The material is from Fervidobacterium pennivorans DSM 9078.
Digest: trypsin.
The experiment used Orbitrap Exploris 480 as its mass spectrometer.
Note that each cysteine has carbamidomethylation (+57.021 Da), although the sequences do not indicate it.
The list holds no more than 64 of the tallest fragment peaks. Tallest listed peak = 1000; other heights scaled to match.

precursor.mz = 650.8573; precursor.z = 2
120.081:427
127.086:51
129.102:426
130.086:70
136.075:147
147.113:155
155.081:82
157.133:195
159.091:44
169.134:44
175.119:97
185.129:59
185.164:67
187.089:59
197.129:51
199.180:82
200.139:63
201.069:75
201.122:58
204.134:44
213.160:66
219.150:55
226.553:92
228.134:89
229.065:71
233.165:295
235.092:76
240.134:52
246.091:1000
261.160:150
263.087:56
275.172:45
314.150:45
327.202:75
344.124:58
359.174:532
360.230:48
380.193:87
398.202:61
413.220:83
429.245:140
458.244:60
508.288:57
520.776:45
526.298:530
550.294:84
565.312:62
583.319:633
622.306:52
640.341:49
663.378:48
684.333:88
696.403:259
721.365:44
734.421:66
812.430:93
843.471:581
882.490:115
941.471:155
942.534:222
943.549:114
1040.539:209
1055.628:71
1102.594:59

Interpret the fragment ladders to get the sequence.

Precursor m/z 650.8573 at 2+ works out to 1299.700 Da neutral mass.

y ions read from the C-terminal end; the starting point is water plus a proton (19.018):
y1 147.113: +128.095 = K
y2 204.134: +57.021 = G
y3 275.172: +71.038 = A
y5 429.245: +154.073 = a gap, perhaps G + P
y6 526.298: +97.053 = P
y7 583.319: +57.021 = G
y8 696.403: +113.084 = L/I
y9 843.471: +147.068 = F
y10 942.534: +99.063 = V
y11 1055.628: +113.094 = L/I
From the last y ion up to MH+: 245.08 = a gap, perhaps M + N

The b series goes from the N-terminus, and its starting value is a proton (1.007):
b2 246.091: +245.084 = a gap, perhaps M + N
b3 359.174: +113.083 = L/I
b4 458.244: +99.070 = V

Sequence with mass gaps: <245.084>LVFLGP<154.073>AGK. I and L are not distinguished.

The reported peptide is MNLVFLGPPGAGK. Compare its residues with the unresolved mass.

MN weighs 245.083, for the gap of 245.084.
PG weighs 154.074, for the gap of 154.073.
Total: 1299.701 Da calculated, 1299.700 Da from the precursor.

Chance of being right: 0.99
Matched peaks: y1 (147.113) | y2 (204.134) | y3 (275.172) | y5 (429.245) | y6 (526.298) | y7 (583.319) | y8 (696.403) | y9 (843.471) | y10 (942.534) | y11 (1055.628) | b2 (246.091) | b3 (359.174) | b4 (458.244) | y1-18 (129.102) | y1-17 (130.086) | b2-17 (229.065) | internal GP-28 (127.086) | internal GP (155.081) | internal LV-28 (185.164) | internal NL-28 (200.139) | internal LV (213.160) | internal NL (228.134) | internal FL-28 (233.165) | internal FL (261.160) | internal NLV (327.202) | internal LVF (360.230) | internal PPGAG (380.193) | immonium F (120.081)